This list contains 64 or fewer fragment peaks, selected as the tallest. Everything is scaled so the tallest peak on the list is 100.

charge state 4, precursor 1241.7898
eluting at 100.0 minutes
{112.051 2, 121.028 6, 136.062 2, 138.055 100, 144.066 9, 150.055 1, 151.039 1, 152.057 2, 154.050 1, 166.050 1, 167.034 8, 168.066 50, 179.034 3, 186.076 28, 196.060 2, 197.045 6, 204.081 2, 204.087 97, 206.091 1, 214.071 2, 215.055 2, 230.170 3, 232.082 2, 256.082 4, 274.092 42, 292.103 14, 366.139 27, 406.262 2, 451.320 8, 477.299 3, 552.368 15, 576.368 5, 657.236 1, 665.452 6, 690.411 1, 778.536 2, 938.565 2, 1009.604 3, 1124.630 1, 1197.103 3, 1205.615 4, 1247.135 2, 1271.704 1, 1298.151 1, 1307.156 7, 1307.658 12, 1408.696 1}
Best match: (+304.21)-TAVNC(+57.02)SSDFDAC(+57.02)LITK(+304.21) plus an N-glycan near 2554 Da; its composition is open 90%
Observed mass: 4963.130 Da
What each peak is: 138.055: HexNAc fragment, 144.066: HexNAc fragment, 168.066: HexNAc-2H2O, 186.076: HexNAc-H2O, 204.087: HexNAc, 274.092: NeuAc-H2O, 292.103: NeuAc, 366.139: HexHexNAc, 406.262: b1, 451.320: y1, 477.299: b2, 552.368: y2, 576.368: b3, 657.236: HexHexNAcNeuAc, 665.452: y3, 690.411: b4, 778.536: y4, 938.565: y5, 1009.604: y6, 1124.630: y7, 1205.615: Y0++, 1271.704: y8, 1307.156: Y1++, 1307.658: Y1++ 13C, 1408.696: Y2++

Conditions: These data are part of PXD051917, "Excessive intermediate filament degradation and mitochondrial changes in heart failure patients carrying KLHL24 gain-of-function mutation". The sample under study is from Homo sapiens. Cleavage enzyme: trypsin. Fragmentation by HCD; spectra measured on Orbitrap Exploris 480.